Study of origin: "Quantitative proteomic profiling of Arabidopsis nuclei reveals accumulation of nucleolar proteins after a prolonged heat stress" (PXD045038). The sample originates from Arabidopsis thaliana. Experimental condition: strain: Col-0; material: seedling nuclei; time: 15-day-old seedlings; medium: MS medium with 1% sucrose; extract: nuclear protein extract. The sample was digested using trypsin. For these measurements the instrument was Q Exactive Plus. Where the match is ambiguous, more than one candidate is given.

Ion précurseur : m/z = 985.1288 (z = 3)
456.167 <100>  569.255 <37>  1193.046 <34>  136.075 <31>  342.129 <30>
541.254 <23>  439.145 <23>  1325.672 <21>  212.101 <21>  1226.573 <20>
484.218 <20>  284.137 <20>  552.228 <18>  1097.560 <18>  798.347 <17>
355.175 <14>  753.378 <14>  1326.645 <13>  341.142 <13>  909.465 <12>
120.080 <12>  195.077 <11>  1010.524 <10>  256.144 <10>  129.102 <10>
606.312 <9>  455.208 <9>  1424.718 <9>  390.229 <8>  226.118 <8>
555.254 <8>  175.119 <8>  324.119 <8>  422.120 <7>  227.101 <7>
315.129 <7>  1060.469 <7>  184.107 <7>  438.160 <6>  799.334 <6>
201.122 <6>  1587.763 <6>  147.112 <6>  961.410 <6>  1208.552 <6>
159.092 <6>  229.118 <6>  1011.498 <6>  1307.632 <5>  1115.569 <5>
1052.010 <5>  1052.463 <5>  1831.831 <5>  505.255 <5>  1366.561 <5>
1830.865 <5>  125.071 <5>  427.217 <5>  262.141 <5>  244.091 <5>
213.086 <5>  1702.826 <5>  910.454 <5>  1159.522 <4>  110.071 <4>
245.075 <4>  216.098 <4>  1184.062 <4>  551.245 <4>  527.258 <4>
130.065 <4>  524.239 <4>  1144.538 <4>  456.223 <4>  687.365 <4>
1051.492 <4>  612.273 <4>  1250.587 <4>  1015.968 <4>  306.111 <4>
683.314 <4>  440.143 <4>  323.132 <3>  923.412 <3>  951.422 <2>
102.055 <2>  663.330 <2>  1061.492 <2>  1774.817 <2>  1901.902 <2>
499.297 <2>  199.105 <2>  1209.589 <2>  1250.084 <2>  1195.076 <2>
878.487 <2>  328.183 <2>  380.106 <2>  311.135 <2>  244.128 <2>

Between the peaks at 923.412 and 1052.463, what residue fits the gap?
A difference of 129.051 is observed; it matches glutamate (E), residue mass 129.043.

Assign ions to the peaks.
* 147.112 = y1 +K
* 262.141 = y2 +D
* 390.229 = y3 +K
* 505.255 = y4 +D
* 606.312 = y5 +T
* 753.378 = y6 +F
* 909.465 = y8 +GV
* 1010.524 = y9 +T
* 1097.560 = y10 +S
* 1226.573 = y11 +E
* 1325.672 = y12 +V
* 663.330 = y12^2
* 1424.718 = y13 +V
* 1587.763 = y14 +Y
* 1702.826 = y15 +D
* 1830.865 = y17 +GA
* 1901.902 = y18 +A
* 1015.968 = y19^2 +E
* 1051.492 = y20^2 +A
* 1144.538 = y21^2 +W
* 1193.046 = y22^2 +P
* 212.101 = b2 +NP
* 341.142 = b3 +E
* 456.167 = b4 +D
* 569.255 = b5 +I
* 923.412 = b8 +PWA
* 1052.463 = b9 +E
* 1366.561 = b13
* 129.102 = y1-18
* 244.128 = y2-18
* 1208.552 = y11-18
* 1307.632 = y12-18
* 1184.062 = y22-18^2
* 195.077 = b2-17
* 323.132 = b3-18
* 324.119 = b3-17
* 438.160 = b4-18
* 439.145 = b4-17
* 551.245 = b5-18
* 552.228 = b5-17
* 184.107 = a2
* 541.254 = a5
* 199.105 = int(PE-28)
* 201.122 = int(DI-28)
* 227.101 = int(PE)
* 229.118 = int(DI)
* 244.091 = int(GAD)
* 245.075 = int(ED)
* 256.144 = int(PW-28)
* 284.137 = int(PW)
* 315.129 = int(AGAD)
* 328.183 = int(VVE)
* 342.129 = int(PED)
* 355.175 = int(PWA)
* 455.208 = int(PEDI)
* 484.218 = int(PWAE)
* 555.254 = int(PWAEA)
* 612.273 = int(PWAEAG)
* 102.055 = immonium E
* 120.080 = immonium F
* 136.075 = immonium Y
* 159.092 = immonium W

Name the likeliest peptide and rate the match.
NPEDIPWAEAGADYVVESTGVFTDKDK - secure

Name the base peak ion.
That peak, m/z 456.167, is b4: the first 4 residues (NPED), charge 1+.

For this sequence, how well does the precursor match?
Theoretical m/z = 985.1294, thus error = -0.7 ppm.

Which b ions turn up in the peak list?
b2, b3, b4, b5, b8, b9 and b13.

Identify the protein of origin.
Glyceraldehyde-3-phosphate dehydrogenase GAPC1, cytosolic (GAPC1, P25858), residues 85 to 111 (other genes whose proteins hold it: 3).